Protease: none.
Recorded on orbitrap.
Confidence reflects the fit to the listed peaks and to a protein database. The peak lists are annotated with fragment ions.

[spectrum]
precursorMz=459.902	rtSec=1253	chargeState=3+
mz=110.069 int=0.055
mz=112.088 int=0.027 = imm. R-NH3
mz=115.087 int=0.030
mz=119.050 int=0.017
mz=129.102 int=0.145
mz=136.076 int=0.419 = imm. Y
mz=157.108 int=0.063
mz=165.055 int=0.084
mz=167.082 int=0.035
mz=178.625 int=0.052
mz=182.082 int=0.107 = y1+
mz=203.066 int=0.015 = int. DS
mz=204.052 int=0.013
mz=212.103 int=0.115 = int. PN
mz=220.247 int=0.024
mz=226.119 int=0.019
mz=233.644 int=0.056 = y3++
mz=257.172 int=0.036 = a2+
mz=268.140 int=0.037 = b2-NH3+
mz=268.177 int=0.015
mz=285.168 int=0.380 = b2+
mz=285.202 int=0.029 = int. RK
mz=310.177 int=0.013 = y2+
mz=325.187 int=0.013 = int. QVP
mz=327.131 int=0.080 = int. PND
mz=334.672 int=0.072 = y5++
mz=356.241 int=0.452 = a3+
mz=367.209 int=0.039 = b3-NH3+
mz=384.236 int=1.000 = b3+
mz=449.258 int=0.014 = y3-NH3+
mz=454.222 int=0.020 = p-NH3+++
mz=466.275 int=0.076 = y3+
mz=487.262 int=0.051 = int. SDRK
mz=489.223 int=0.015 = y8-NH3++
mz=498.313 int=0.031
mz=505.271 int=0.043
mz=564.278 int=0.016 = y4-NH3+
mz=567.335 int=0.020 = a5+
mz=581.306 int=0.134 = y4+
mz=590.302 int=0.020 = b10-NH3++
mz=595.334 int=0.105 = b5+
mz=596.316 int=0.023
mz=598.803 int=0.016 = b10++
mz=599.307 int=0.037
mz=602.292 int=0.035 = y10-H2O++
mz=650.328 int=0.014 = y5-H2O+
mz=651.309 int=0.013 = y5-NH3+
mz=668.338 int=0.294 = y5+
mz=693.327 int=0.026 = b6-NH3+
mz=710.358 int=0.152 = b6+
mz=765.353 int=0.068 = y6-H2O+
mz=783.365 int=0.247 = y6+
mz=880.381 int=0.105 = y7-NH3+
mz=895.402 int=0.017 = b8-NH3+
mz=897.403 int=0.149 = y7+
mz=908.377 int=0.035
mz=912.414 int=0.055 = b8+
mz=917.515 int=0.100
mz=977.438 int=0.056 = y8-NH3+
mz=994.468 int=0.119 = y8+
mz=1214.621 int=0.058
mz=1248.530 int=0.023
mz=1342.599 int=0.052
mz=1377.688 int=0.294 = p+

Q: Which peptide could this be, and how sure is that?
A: RQVPNDSDRKY (confident, 99%)

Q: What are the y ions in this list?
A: y1, y2, y3, y4, y5, y6, y7 and y8.

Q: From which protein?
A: LYR motif-containing protein 2 (LYRM2, Q9NU23), residues 34 to 44.